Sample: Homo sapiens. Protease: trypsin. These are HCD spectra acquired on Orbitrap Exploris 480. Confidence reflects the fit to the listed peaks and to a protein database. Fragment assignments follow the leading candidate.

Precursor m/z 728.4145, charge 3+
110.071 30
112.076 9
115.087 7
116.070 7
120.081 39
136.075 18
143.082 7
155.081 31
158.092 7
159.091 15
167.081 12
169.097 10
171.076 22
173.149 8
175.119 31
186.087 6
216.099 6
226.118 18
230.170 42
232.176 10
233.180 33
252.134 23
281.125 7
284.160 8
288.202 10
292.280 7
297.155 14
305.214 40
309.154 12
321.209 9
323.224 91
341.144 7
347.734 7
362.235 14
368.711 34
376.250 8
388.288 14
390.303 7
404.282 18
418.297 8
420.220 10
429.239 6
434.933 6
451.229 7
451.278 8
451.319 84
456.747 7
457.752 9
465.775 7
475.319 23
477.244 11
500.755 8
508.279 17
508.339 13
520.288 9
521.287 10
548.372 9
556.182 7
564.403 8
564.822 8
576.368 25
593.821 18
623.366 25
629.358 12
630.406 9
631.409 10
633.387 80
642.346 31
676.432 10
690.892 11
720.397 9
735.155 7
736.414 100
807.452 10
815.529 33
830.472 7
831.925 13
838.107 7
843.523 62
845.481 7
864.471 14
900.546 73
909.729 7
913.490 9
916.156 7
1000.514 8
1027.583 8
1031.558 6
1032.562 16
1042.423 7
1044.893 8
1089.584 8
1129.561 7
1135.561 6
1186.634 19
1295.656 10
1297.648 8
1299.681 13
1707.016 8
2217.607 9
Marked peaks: y1+ +K(tmtpro) at 451.319, y3+ +GD at 623.366, y4+ +P(ox) at 736.414, y4++ at 368.711, y5+ +A at 807.452, y6+ +G at 864.471, y8+ +PA at 1032.562, y9+ +G at 1089.584, y10+ +P at 1186.634, y10++ at 593.821, y11++ +P at 642.346, b1+ +(tmtpro)-G at 362.235, b2+ +L at 475.319, b3+ +T at 576.368, b4+ +G at 633.387, b6+ +PI at 843.523, b7+ +G at 900.546, a3+ at 548.372, a6+ at 815.529, int GPA at 226.118, int GPP at 252.134, int PAGA at 297.155, int GPPG at 309.154, int PPGPA at 420.220, int PGPAGA at 451.229, int PPGPAG at 477.244, tag ion at 305.214
ID: (tmtpro)-GLTGPIGPPGPAGAP(ox)GDK(tmtpro), probability 0.90
Mods: a TMTpro tag on the N-terminus, oxidation on P15 and a TMTpro tag on K18
Chemical formula: C85[13C]14H161N21[15N]4O29
Calculated monoisotopic mass: 2182.2243 Da
Precursor error: -1.2 ppm
Bond coverage: 14 of 17
Organism: Homo sapiens
Residues whose order the peaks leave open: P5-I6, P11-A12, G16-D17